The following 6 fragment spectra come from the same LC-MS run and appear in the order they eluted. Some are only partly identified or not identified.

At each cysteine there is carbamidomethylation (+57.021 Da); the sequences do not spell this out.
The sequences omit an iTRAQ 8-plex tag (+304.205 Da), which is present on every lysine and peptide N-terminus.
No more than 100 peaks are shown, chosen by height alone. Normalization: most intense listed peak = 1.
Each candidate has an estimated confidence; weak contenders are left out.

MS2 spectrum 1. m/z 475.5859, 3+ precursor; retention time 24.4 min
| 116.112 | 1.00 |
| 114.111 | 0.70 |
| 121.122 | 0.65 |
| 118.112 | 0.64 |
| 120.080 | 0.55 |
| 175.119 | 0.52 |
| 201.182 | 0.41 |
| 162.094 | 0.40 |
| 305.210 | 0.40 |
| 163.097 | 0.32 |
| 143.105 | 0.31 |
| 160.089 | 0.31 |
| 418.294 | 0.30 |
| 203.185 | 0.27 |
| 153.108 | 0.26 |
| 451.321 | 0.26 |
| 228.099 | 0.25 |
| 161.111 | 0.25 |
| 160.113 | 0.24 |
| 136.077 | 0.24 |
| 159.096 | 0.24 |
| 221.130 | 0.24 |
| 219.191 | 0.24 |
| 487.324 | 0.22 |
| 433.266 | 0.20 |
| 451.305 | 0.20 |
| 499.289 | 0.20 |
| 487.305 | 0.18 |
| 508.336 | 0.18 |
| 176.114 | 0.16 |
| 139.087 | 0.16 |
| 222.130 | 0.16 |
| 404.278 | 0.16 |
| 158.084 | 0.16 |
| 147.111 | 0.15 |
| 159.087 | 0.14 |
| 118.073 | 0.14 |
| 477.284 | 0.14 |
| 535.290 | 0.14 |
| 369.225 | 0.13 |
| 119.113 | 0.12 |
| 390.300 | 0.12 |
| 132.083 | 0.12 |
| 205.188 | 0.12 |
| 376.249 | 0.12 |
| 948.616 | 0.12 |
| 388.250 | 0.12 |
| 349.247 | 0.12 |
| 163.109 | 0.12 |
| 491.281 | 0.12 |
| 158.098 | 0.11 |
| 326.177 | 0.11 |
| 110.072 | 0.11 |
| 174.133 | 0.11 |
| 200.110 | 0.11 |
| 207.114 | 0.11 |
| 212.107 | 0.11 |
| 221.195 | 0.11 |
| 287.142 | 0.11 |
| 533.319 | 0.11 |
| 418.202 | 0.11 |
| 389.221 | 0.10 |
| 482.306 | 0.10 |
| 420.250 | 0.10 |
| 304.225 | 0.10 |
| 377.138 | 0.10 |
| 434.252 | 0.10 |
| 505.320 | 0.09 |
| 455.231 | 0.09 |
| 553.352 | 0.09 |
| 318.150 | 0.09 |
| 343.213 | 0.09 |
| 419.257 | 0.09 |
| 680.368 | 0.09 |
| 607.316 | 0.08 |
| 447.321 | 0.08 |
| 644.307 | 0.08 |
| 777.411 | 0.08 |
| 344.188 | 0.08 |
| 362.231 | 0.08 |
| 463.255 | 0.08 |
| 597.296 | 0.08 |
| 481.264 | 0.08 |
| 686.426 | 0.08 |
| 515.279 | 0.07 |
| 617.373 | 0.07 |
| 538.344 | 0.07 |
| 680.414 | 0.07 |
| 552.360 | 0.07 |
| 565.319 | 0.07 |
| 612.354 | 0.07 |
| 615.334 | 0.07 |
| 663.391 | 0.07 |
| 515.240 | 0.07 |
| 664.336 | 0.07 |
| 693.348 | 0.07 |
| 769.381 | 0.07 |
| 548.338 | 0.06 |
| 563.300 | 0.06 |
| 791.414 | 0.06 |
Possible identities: not identified

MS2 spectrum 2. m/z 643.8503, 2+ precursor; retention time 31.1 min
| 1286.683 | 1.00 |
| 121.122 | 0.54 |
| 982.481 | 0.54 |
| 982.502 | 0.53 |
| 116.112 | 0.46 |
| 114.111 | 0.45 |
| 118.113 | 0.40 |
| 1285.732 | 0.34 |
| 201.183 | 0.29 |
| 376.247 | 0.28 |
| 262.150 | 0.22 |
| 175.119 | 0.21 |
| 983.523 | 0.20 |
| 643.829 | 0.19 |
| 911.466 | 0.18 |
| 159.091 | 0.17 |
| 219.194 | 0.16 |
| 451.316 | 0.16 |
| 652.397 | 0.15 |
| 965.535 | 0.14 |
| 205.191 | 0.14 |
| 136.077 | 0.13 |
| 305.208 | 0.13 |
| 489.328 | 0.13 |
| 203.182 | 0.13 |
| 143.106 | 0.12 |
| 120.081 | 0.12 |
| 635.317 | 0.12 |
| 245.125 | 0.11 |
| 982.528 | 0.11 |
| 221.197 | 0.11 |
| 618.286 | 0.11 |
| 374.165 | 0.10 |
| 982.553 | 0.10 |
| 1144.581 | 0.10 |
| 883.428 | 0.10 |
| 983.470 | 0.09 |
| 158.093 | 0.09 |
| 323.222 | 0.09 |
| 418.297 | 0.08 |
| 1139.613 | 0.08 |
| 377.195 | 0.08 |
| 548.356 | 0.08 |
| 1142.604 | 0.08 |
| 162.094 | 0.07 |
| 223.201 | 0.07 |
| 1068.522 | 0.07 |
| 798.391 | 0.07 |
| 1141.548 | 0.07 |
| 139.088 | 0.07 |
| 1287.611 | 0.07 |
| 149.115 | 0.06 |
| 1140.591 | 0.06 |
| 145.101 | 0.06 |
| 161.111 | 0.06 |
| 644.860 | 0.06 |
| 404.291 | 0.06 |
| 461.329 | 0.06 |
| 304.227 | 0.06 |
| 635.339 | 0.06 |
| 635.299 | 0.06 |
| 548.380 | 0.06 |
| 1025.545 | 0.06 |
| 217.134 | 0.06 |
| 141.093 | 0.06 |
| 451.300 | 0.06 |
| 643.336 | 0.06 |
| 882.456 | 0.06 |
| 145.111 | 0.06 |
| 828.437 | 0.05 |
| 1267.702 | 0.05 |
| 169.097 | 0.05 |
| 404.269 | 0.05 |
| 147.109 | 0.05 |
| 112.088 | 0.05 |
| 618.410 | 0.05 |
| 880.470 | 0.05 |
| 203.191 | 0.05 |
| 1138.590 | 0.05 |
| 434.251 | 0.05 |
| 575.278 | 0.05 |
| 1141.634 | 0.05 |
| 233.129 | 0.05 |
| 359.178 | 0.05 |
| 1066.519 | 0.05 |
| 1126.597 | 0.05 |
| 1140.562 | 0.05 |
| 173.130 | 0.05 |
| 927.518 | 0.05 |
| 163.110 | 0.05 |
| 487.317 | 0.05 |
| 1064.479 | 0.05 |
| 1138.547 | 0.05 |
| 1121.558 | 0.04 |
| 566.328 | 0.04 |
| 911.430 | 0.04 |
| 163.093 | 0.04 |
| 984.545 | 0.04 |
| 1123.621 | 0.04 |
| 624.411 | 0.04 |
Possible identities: {"ALYPFESR": "60%"}
Identified fragments: immonium R-NH3 = 112.088 | reporter ion = 114.111 | reporter ion = 116.112 | reporter ion = 118.113 | reporter ion = 121.122 | immonium Y = 136.077 | y1-NH3 = 158.093 | y1 = 175.119 | y2-NH3 = 245.125 | y2 = 262.150 | y3-NH3 = 374.165 | b1 = 376.247 | b2 = 489.328 | y5-NH3 = 618.286 | a3 = 624.411 | y5 = 635.317 | parent-NH3(2+) = 635.339 | b3 = 652.397 | y6 = 798.391 | y7 = 911.466 | b6 = 1025.545

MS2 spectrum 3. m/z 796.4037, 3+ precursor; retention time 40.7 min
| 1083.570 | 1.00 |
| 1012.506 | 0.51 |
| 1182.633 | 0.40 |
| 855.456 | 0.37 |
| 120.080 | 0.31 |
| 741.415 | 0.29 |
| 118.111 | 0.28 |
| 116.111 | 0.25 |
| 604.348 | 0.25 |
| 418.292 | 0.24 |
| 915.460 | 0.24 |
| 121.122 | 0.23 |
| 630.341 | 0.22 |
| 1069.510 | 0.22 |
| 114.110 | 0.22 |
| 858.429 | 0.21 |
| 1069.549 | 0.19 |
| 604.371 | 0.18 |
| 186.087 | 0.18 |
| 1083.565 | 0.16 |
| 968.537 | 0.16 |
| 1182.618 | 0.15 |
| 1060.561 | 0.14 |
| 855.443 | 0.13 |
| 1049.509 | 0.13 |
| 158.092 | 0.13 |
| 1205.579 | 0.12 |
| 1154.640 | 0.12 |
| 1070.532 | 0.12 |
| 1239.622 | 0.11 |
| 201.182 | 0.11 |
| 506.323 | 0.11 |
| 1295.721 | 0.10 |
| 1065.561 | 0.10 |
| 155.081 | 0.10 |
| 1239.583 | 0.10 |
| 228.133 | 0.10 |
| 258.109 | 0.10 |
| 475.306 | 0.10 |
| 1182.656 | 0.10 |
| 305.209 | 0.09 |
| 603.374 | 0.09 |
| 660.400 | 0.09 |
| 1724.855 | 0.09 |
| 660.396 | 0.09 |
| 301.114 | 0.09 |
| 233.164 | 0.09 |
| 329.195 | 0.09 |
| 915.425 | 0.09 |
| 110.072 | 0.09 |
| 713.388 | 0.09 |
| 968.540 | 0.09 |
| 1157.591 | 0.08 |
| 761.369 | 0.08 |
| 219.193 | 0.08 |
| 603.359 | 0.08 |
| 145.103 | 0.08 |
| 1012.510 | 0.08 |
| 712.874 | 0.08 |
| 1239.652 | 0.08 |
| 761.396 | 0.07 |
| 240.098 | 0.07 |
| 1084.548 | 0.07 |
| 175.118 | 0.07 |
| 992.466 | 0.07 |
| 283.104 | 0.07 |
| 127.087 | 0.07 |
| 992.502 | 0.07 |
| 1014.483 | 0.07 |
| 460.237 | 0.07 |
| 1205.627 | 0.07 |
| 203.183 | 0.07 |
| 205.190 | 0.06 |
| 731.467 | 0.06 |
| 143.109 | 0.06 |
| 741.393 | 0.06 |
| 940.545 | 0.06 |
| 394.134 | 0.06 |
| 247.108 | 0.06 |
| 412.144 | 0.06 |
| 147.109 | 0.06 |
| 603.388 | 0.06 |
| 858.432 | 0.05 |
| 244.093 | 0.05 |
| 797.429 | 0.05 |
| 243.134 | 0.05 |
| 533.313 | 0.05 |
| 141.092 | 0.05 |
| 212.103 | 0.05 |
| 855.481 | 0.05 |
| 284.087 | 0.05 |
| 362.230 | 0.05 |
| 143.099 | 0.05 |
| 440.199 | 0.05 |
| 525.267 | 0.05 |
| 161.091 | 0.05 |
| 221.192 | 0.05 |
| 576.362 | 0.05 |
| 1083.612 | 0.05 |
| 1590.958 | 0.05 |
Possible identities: {"GAM(+15.99)GEPGPRGPYGLPGFPGPR": "35%", "VSSYGGTLRYELHSETQR": "5%"}
The evidence is split between these peptides.
Identified fragments under the best match: reporter ion = 114.110 | reporter ion = 116.111 | reporter ion = 118.111 | reporter ion = 121.122 | y1-NH3 = 158.092 | y1 = 175.118 | y3 = 329.195 | b1 = 362.230 | y6 = 630.341 | b19-H2O(2+) = 1049.509 | y10 = 1060.561 | y11 = 1157.591

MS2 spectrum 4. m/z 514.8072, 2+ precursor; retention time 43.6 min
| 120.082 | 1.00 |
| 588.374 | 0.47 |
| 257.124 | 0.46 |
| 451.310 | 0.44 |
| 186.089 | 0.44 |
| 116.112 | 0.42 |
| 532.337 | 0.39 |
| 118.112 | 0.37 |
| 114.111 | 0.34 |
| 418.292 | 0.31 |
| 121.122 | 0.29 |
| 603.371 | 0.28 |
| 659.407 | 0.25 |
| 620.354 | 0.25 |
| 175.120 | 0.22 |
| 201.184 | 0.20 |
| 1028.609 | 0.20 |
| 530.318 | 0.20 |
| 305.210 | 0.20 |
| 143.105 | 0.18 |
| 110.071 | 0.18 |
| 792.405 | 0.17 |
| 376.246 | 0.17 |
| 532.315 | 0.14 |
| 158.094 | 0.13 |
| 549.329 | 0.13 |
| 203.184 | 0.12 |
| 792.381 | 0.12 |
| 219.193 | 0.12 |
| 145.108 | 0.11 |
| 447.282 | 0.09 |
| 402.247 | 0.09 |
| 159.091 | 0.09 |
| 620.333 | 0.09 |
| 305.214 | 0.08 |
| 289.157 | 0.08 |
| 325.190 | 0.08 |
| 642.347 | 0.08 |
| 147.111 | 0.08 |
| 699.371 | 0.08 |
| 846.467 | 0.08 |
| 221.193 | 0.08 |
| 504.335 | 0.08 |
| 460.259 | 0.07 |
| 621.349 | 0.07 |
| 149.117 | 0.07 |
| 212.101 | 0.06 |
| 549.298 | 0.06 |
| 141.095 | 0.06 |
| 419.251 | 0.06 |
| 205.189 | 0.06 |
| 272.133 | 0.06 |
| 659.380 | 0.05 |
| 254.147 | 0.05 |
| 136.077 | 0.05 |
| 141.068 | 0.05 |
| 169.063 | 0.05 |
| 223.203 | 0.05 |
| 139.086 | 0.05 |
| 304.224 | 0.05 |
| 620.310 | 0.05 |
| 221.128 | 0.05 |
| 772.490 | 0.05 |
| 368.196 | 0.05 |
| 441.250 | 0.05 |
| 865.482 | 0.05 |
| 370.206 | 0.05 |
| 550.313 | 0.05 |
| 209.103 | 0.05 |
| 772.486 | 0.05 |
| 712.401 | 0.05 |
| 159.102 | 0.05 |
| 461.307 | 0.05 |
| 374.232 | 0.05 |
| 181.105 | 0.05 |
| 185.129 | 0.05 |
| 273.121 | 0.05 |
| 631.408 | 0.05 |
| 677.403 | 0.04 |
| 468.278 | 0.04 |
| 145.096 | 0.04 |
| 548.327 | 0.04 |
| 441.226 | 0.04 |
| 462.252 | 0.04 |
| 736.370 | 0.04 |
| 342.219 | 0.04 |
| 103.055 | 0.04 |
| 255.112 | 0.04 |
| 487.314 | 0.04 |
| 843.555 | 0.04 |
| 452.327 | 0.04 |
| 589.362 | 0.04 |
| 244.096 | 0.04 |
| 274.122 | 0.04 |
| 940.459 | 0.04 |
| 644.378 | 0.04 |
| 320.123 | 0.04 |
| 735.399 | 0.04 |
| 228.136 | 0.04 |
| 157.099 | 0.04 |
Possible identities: not identified

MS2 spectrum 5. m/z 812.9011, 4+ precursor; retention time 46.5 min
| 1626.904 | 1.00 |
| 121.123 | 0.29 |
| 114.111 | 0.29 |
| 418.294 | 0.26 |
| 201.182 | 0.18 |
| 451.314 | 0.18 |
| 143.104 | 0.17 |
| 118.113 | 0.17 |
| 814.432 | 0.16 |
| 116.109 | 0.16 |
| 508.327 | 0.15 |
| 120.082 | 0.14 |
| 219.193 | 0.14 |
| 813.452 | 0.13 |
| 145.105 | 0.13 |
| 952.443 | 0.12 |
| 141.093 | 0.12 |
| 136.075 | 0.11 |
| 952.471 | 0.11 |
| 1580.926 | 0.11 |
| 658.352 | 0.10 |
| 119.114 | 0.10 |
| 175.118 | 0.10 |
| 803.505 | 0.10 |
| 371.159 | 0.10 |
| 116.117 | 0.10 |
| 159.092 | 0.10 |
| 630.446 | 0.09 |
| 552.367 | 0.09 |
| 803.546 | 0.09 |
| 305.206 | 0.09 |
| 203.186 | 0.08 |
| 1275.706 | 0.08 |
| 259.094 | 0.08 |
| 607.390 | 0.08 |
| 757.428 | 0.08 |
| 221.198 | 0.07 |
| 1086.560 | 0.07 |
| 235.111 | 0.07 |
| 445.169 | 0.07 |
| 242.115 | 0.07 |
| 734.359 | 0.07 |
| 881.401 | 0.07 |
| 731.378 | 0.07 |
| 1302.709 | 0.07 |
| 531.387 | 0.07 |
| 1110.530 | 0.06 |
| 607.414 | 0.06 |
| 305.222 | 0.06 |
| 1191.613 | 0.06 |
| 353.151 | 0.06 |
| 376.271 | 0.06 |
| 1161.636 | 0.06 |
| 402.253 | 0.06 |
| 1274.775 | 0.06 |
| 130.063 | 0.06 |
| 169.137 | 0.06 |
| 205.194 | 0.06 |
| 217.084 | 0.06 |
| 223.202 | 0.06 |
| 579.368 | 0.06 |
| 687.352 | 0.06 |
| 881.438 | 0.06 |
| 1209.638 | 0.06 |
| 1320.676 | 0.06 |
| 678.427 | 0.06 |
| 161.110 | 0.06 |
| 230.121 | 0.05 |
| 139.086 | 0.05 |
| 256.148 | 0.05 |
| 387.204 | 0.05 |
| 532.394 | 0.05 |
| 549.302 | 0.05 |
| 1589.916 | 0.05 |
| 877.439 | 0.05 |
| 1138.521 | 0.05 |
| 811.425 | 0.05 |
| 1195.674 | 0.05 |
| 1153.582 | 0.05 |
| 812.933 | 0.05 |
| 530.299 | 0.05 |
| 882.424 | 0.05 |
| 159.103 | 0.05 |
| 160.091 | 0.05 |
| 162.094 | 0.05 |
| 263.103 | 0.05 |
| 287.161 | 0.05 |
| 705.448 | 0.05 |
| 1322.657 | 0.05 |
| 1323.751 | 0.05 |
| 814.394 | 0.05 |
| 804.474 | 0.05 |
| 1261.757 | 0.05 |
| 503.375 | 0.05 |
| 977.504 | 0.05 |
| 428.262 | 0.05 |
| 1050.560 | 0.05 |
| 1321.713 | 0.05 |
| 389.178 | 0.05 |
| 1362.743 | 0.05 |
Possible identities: no reliable match

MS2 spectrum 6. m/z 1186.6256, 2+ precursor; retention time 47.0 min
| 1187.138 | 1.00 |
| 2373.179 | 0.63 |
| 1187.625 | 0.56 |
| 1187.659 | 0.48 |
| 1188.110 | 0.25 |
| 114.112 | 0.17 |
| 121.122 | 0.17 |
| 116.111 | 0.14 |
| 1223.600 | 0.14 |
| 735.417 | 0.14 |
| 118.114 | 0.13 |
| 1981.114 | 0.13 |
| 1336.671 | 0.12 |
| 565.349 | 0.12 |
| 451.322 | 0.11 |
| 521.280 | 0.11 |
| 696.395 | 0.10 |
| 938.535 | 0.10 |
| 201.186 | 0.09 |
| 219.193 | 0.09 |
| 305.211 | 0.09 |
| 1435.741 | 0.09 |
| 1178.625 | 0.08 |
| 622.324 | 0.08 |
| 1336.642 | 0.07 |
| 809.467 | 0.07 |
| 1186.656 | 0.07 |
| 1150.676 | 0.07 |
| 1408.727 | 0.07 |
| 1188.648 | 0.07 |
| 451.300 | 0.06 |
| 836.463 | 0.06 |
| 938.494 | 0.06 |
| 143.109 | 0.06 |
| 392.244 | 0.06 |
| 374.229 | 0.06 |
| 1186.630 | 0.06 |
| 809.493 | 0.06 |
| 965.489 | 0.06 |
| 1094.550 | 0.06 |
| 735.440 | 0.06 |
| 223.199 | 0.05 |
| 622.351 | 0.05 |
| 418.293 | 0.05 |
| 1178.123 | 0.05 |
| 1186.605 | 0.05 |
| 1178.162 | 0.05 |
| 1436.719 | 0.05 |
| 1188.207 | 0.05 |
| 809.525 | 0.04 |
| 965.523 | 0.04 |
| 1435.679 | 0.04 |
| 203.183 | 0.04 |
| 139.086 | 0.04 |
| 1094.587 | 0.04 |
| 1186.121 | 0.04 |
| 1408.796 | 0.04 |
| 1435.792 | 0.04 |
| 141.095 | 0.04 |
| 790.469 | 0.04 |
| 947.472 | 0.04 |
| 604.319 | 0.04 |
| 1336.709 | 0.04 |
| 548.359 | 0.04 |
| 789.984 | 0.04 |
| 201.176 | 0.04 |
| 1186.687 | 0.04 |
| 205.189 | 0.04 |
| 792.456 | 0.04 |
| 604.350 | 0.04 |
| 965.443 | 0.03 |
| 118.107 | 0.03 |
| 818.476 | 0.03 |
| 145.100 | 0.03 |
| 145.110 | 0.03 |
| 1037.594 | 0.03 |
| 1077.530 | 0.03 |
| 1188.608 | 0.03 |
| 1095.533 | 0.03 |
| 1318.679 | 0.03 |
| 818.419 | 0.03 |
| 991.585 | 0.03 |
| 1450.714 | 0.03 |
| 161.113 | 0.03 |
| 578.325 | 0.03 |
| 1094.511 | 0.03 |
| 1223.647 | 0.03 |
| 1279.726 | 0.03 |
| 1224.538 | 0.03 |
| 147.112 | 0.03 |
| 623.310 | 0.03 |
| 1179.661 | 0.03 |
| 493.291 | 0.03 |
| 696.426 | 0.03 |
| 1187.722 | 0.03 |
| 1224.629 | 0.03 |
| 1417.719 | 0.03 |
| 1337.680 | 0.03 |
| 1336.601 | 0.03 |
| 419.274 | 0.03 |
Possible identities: no reliable match

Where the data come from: The specimen is from Felis catus. The protease here was trypsin. The mass spectrometer used for acquisition was TripleTOF 5600.